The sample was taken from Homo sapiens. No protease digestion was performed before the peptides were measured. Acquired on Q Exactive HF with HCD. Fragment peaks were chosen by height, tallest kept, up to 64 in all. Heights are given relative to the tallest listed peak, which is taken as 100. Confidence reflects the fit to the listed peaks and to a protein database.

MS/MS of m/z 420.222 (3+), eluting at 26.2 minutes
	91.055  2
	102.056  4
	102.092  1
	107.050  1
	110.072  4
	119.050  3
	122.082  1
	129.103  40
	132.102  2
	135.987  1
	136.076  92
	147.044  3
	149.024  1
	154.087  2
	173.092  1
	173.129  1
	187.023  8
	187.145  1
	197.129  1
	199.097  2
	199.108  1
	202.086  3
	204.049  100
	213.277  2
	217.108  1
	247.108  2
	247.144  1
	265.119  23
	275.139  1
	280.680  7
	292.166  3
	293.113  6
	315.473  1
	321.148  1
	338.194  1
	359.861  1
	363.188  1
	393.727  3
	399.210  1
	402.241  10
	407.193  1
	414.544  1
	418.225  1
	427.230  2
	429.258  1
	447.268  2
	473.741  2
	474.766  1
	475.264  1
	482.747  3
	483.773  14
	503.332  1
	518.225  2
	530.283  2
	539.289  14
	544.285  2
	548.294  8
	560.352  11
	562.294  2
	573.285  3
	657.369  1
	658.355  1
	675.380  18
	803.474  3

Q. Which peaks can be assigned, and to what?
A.
- 102.056: immonium E
- 132.102: y1
- 136.076: immonium Y
- 265.119: a2
- 280.680: y5(2+)
- 292.166: int YK
- 293.113: b2
- 338.194: y6(2+)
- 393.727: y7-NH3(2+)
- 402.241: y7(2+)
- 407.193: int YKD
- 414.544: prec-NH3(3+)
- 429.258: int GSRK
- 474.766: y8-H2O(2+)
- 475.264: y8-NH3(2+)
- 483.773: y8(2+)
- 503.332: y4
- 539.289: y9-H2O(2+)
- 548.294: y9(2+)
- 560.352: y5
- 657.369: y6-H2O
- 658.355: y6-NH3
- 675.380: y6
- 803.474: y7

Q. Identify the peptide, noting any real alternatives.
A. YEYKDGSRKL (prob. 0.99)

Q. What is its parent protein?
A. Proteasome inhibitor PI31 subunit (PSMF1, Q92530), residues 69 to 78.

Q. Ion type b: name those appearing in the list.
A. b2.